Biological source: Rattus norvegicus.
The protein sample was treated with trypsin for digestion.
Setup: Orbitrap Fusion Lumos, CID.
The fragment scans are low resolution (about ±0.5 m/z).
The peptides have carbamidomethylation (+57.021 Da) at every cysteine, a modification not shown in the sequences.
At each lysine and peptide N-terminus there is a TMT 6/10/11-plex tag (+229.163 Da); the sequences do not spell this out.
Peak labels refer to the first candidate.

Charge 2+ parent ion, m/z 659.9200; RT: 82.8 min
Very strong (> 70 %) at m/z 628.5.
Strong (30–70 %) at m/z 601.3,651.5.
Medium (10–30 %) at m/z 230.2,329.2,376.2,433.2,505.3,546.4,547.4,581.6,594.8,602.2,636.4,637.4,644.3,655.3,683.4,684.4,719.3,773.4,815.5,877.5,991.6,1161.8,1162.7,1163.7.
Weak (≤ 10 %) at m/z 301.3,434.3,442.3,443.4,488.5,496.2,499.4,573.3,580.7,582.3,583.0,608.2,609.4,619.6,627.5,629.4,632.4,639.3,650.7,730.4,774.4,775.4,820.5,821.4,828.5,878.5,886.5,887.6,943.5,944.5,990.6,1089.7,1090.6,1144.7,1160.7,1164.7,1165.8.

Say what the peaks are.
[(301.3, "a1+"), (329.2, "b1+"), (376.2, "y1+"), (433.2, "y2+"), (434.3, "y2+ 13C"), (442.3, "b2+"), (499.4, "b3+"), (546.4, "y3+"), (636.4, "b4+"), (683.4, "y4+"), (773.4, "b5+"), (820.5, "y5+"), (877.5, "y6+"), (886.5, "b6+"), (943.5, "b7+"), (990.6, "y7+")]

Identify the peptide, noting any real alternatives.
VLGHHLGK, probability 0.99

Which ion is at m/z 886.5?
m/z 886.5 is assigned as b6+, that is, the first 6 residues (VLGHHL), charge 1+.